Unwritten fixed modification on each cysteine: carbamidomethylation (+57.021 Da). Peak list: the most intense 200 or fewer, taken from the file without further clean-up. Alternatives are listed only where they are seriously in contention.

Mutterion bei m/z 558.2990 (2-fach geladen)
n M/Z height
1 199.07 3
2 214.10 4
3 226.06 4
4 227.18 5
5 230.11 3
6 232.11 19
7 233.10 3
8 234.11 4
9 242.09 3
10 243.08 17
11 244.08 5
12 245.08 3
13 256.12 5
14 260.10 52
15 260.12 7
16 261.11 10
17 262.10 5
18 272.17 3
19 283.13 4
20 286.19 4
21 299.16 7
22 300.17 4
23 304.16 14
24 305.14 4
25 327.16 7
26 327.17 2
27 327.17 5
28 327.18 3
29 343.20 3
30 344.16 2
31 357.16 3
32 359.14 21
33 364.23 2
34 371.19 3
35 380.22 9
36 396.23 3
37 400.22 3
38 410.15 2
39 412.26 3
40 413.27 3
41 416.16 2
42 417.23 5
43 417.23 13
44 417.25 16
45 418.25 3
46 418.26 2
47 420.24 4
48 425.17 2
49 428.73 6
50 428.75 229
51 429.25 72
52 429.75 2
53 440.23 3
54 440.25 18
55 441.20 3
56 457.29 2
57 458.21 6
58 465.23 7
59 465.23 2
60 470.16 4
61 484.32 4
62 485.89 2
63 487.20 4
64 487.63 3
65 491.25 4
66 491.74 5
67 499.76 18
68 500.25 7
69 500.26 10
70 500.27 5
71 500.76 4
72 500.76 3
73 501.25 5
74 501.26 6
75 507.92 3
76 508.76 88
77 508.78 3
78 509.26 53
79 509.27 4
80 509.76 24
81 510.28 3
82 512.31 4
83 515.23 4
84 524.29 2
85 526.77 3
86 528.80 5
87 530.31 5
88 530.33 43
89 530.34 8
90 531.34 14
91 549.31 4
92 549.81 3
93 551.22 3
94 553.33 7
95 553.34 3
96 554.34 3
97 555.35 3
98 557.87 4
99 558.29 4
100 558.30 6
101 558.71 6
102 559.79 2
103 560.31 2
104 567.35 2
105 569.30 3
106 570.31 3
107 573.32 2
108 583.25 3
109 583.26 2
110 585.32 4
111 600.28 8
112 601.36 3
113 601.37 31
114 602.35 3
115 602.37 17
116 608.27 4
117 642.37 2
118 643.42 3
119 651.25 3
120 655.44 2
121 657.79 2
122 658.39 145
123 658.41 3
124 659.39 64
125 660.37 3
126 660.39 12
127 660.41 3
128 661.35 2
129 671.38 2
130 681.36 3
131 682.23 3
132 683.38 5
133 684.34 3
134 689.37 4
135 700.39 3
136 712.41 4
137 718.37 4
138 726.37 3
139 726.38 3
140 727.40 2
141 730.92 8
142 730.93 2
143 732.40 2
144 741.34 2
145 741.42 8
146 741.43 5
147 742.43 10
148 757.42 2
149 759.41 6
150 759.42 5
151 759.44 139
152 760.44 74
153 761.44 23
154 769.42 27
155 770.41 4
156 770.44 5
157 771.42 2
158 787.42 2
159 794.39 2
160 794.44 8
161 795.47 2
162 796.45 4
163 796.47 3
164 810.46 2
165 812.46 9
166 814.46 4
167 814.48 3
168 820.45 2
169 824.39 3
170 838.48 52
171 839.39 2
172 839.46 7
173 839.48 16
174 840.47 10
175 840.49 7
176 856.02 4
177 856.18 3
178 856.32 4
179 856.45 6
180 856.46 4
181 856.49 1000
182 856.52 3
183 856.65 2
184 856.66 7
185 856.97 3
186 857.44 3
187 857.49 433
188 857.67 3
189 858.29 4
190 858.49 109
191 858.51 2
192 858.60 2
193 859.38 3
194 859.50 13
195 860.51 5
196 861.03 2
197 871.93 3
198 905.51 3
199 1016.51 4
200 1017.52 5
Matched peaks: y8 (856.49), y8++ (428.75), y6 (658.39), y7 (759.44), y9++ (508.76), y7 isotope (760.44), y8++ isotope (429.25), y6 isotope (659.39), y9++ isotope (509.26), b2 (260.10), y8-H2O (838.48), y4 (530.33), y5 (601.37), y9++ 2nd isotope (509.76), y7 2nd isotope (761.44), int CPT (359.14), a2 (232.11), y9-H2O++ (499.76), int PTGAL (440.25), y5 isotope (602.37), y3 (417.25), y8-H2O isotope (839.48), y2 (304.16), y4 isotope (531.34), b2 isotope (261.11), y7++ (380.22), y7-H2O (741.42), y8-H2O 2nd isotope (840.49), y8-NH3 (839.46), y9-NH3++ (500.25), int PTGALI (553.33), b4 (458.21), b5 (515.23), y4-H2O (512.31), y9 (1016.51), y3 isotope (418.25), b2-H2O (242.09), y3-NH3 (400.22), b3 (357.16), int TGAL (343.20), int PTGALI isotope (554.34), y8++ 2nd isotope (429.75), int PTGA (327.17), int CPTG (416.16)
Sequences that fit:
1. VCPTGALIER: firm, 99%
Formula: C47H82N14O15S; Theoretical neutral mass: 1114.5805 Da; Precursor mass error: +2.7 ppm; Explained intensity: 66%; Backbone bonds with an ion: 8 of 9; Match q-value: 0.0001; Species: Candidatus Lokiarchaeum; Residues whose order the peaks leave open: E9-R10

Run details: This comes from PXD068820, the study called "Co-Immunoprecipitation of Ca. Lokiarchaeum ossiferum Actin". Sampled organism(s): Candidatus Lokiarchaeum ossiferum. Sample conditions: material: formaldehyde-crosslinked cell lysate; treatment: anti-Lokiactin antibody pull-down; extract: immunoprecipitation, on-bead digest. The proteins had been digested by trypsin. The peptides were measured on timsTOF HT.